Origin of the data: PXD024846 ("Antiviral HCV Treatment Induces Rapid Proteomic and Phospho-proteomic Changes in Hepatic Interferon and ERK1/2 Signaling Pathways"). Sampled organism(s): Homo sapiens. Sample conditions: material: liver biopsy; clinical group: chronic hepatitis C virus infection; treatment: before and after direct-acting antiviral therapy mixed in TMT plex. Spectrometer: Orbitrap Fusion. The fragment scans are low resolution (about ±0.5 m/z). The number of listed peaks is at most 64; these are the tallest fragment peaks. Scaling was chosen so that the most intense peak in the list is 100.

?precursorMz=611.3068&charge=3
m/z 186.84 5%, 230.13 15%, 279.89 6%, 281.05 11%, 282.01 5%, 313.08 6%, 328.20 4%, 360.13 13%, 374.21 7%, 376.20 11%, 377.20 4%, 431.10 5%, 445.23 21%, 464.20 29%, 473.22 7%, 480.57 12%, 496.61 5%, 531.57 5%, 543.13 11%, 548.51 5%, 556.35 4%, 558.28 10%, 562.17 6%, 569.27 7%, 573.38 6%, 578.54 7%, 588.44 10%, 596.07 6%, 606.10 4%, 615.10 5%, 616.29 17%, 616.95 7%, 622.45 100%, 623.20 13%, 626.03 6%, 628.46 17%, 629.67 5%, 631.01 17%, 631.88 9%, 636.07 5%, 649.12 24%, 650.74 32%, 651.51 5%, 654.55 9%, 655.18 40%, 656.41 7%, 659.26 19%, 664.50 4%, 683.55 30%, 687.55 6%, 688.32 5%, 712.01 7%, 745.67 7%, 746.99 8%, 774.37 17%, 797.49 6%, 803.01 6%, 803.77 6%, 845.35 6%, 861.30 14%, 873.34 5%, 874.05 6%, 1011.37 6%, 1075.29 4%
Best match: [TMT6plex]-SM[Oxidation]PWNVDTLS[Phospho]K[TMT6plex] (98%)
Molecular formula: C72[13C]8H129N16[15N]2O26PS | Calculated mass: 1830.8993 Da | Mass error: -0.4 ppm | Bond coverage: 5 of 10 | Protein match: Hsp90 co-chaperone Cdc37 (CDC37, Q16543) | Location: 111-121 | Species: Homo sapiens | Neutral mass: 1830.899 Da
Ions assigned:
m/z 186.84 5% [unknown], 230.13 15% [unknown], 279.89 6% [unknown], 281.05 11% [b3++], 282.01 5% [unknown], 313.08 6% [unknown], 328.20 4% [unknown], 360.13 13% [unknown], 374.21 7% [unknown], 376.20 11% [y1], 377.20 4% [unknown], 431.10 5% [b5++], 445.23 21% [y2-H3PO4], 464.20 29% [b2], 473.22 7% [unknown], 480.57 12% [b6++], 496.61 5% [unknown], 531.57 5% [unknown], 543.13 11% [unknown], 548.51 5% [unknown], 556.35 4% [unknown], 558.28 10% [y3-H3PO4], 562.17 6% [unknown], 569.27 7% [unknown], 573.38 6% [unknown], 578.54 7% [unknown], 588.44 10% [unknown], 596.07 6% [unknown], 606.10 4% [unknown], 615.10 5% [unknown], 616.29 17% [unknown], 616.95 7% [unknown], 622.45 100% [unknown], 623.20 13% [unknown], 626.03 6% [unknown], 628.46 17% [unknown], 629.67 5% [unknown], 631.01 17% [unknown], 631.88 9% [unknown], 636.07 5% [unknown], 649.12 24% [unknown], 650.74 32% [unknown], 651.51 5% [unknown], 654.55 9% [unknown], 655.18 40% [unknown], 656.41 7% [unknown], 659.26 19% [y4-H3PO4], 664.50 4% [unknown], 683.55 30% [unknown], 687.55 6% [unknown], 688.32 5% [unknown], 712.01 7% [unknown], 745.67 7% [unknown], 746.99 8% [unknown], 774.37 17% [y5-H3PO4], 797.49 6% [unknown], 803.01 6% [unknown], 803.77 6% [unknown], 845.35 6% [unknown], 861.30 14% [b5], 873.34 5% [y6-H3PO4], 874.05 6% [unknown], 1011.37 6% [unknown], 1075.29 4% [unknown]